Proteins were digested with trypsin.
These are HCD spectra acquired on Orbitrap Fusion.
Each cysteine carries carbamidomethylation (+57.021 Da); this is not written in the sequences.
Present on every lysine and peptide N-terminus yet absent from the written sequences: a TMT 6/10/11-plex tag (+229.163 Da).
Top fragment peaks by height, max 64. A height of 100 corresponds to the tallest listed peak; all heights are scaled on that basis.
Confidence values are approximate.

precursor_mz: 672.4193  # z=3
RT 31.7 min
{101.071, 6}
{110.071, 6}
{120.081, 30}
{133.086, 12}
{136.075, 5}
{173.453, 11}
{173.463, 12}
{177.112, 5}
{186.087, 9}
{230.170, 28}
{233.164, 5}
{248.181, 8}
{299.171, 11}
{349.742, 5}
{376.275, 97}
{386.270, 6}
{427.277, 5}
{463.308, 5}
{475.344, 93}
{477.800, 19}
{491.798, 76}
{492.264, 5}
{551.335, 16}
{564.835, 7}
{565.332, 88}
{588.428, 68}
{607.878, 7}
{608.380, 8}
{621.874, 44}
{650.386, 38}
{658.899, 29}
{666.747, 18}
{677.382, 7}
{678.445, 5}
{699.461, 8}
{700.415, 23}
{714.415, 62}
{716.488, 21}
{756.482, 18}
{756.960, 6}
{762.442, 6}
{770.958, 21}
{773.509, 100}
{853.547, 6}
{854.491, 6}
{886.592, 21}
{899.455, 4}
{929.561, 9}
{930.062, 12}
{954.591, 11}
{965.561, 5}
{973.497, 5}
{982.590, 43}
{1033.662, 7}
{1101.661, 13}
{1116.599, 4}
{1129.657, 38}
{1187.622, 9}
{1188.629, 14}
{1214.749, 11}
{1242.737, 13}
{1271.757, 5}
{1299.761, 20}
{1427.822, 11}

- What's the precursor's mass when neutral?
  Using (m/z − 1.00728) × 3, the mass is 2014.236 Da.

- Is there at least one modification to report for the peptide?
  No, nothing to report.

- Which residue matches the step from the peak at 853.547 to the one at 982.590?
  For a gap of 129.043, the match is glutamate (E), with residue mass 129.043.

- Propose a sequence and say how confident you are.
  RPLVASEFLGQLVK (prob. 99%)

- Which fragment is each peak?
  101.071: imm. Q; 120.081: imm. F; 186.087: int GQ; 230.170: cleaved tag; 299.171: int LGQ; 376.275: y1; 386.270: b1; 427.277: b6++; 475.344: y2; 491.798: b7++; 565.332: b8++; 588.428: y3; 621.874: b9++; 650.386: b10++; 666.747: precursor-NH3+++; 678.445: b4-NH3; 699.461: y4-NH3; 714.415: b11++; 716.488: y4; 756.482: y5-NH3; 762.442: b12-NH3++; 770.958: b12++; 773.509: y5; 853.547: b6; 886.592: y6; 954.591: a7; 965.561: b7-NH3; 982.590: b7; 1033.662: y7; 1101.661: a8; 1129.657: b8; 1214.749: a9; 1242.737: b9; 1299.761: b10; 1427.822: b11

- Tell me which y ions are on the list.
  y1, y2, y3, y4, y5, y6 and y7.